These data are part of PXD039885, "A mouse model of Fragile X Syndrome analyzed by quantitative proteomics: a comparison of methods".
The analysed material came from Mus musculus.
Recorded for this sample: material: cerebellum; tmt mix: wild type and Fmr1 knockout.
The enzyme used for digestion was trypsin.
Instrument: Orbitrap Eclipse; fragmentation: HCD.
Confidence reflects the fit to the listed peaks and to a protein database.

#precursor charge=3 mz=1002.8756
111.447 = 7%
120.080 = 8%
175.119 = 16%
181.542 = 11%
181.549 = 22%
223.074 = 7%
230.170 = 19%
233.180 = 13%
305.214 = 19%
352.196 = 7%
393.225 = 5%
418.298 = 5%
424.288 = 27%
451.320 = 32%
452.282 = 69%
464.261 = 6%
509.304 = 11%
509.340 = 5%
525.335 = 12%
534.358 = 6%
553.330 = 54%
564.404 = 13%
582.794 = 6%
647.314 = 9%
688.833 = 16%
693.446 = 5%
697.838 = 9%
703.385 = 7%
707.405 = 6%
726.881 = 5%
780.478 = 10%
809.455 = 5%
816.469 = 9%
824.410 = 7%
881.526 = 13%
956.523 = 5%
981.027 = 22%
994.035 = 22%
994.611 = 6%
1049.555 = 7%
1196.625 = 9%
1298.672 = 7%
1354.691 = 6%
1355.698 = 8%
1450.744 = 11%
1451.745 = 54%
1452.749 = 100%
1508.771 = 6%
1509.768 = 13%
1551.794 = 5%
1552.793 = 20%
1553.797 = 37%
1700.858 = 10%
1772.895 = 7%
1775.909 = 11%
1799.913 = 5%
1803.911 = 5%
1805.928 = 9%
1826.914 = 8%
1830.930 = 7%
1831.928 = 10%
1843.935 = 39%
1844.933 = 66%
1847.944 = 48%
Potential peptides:
* [TMTpro]-FHNIM[Oxidation]SNETIGTLSFLTSEIK[TMTpro] (99%)
Mods: a TMTpro tag on the N-terminus, oxidation on M5 and a TMTpro tag on K21
Error: +0.7 ppm
Bonds covered: 12 of 20
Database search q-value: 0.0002
Protein match: Ubiquitin conjugation factor E4 A (Ube4a, E9Q735)
Observed mass: 3005.605 Da
Peak assignments: y1 (451.32), y2 (564.40), y3 (693.45), y4 (780.48), y5 (881.53), y6 (994.61), b1 (452.28), b3 (703.39), b3^2 (352.20), b4 (816.47), b7^2 (582.79), b8^2 (647.31), b9^2 (697.84), b9-H2O^2 (688.83), b12-H2O^2 (824.41), a1 (424.29), F immonium (120.08), tag ion (305.21)